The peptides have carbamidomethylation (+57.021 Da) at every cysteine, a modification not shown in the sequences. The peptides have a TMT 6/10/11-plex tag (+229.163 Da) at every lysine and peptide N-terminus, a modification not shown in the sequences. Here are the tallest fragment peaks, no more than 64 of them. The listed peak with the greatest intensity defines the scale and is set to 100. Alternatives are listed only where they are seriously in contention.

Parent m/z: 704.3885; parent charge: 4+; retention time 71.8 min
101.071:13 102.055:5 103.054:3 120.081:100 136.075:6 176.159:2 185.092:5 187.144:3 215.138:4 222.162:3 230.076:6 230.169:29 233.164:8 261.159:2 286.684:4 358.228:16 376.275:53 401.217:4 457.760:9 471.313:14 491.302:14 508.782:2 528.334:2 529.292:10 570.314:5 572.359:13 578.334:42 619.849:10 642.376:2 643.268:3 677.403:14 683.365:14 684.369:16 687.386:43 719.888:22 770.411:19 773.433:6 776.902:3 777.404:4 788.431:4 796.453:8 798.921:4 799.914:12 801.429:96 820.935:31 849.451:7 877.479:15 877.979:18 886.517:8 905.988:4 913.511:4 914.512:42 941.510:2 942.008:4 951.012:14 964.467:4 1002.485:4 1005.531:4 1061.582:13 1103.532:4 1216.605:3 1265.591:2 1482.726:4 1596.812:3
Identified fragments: no ion series assigned
Interpretation: unidentified
Observed mass: 2813.525 Da

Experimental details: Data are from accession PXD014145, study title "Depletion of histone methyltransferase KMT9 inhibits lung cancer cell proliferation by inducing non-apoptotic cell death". Species sampled: Homo sapiens. The sample: strain: A549; material: cells; time: 3 days after transfection; medium: DMEM with 10% fetal calf serum; mixed conditions: siControl and siKMT9alpha knock-down, 4 replicates each. Proteins were digested with trypsin. MS/MS on Q Exactive, fragmentation by HCD.